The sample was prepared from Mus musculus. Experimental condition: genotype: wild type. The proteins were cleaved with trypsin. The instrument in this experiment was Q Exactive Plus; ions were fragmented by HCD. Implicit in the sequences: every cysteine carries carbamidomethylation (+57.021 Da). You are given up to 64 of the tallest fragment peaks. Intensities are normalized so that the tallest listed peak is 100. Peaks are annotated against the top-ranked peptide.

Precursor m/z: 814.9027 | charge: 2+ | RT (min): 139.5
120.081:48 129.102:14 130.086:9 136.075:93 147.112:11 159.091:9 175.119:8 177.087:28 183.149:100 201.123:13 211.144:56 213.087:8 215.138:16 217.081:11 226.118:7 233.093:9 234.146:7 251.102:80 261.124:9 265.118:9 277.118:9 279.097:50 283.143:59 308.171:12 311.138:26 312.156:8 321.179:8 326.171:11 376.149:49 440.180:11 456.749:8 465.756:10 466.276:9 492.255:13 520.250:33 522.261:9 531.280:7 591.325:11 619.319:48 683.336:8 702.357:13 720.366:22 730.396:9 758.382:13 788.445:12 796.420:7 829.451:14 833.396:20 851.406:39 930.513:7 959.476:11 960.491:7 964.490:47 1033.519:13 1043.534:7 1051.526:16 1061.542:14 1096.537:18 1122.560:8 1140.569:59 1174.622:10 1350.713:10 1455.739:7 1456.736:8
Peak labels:
y2	177.087
y5	522.261
y7	758.382
y10	1043.534
y11	1140.569
y13	1350.713
b2	279.097
b3	376.149
y11-H2O	1122.560
a2	251.102
int. VAH	308.171
int. PDV	312.156
int. LPD	326.171
int. PDVAH	520.250
int. PDVAHV	619.319
immonium Y	136.075
Plausible peptides:
- DYPLPDVAHVTMLSA (very high, 99%)
Modifications: none | Elemental formula: C73H113N17O23S | Error: -0.5 ppm | Cleavages seen: 7 of 14 | Protein: Cytochrome c oxidase subunit 4 isoform 1, mitochondrial (Cox4i1, P19783) | Species: Mus musculus | Precursor neutral mass: 1627.791 Da | Cleavage: one end was not made by the enzyme | Order not shown by the fragments: D1-Y2, D6-A8, H9-V10, T11-L13, S14-A15